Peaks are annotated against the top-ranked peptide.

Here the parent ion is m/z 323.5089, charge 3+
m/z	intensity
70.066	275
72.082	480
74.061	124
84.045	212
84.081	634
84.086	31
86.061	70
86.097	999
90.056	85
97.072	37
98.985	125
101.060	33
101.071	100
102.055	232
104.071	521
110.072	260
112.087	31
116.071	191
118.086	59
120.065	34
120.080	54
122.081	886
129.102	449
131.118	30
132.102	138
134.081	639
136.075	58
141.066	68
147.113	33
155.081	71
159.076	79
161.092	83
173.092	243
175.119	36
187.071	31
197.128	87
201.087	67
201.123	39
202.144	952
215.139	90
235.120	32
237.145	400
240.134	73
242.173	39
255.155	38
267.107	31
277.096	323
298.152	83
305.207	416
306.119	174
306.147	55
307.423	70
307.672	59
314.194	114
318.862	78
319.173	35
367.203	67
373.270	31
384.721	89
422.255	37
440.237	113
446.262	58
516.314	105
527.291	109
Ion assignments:
| m/z | ion |
|---|---|
| 74.061 | imm. T |
| 84.045 | imm. E-H2O |
| 84.081 | imm. K-NH3 |
| 86.097 | imm. L/I |
| 90.056 | y1 |
| 101.071 | imm. Q |
| 102.055 | imm. E |
| 110.072 | imm. H |
| 161.092 | y2 |
| 173.092 | a2 |
| 201.087 | b2 |
| 298.152 | y3 |
| 319.173 | y6-H2O++ |
| 384.721 | y7++ |
| 440.237 | b8++ |
| 527.291 | y5 |
Candidate: AELQTKHAA
Conf.: 0.85
Not ruled out: something unlisted (confidence 0.15)
Theoretical neutral mass: 967.5087 Da; Intensity explained: 31%; Neutral mass: 967.505 Da; Stretches of unproven order: A1-E2, L3-Q4, T5-K6

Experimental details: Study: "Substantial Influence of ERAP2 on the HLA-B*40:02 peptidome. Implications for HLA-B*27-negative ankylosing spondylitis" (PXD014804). Sampled organism(s): Homo sapiens. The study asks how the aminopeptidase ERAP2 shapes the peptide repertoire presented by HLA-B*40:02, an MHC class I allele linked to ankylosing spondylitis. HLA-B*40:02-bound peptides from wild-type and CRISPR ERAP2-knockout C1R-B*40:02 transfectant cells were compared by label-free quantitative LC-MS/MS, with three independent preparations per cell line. Digestion: none; peptides measured without protease treatment. MS/MS on Q Exactive, fragmentation by HCD.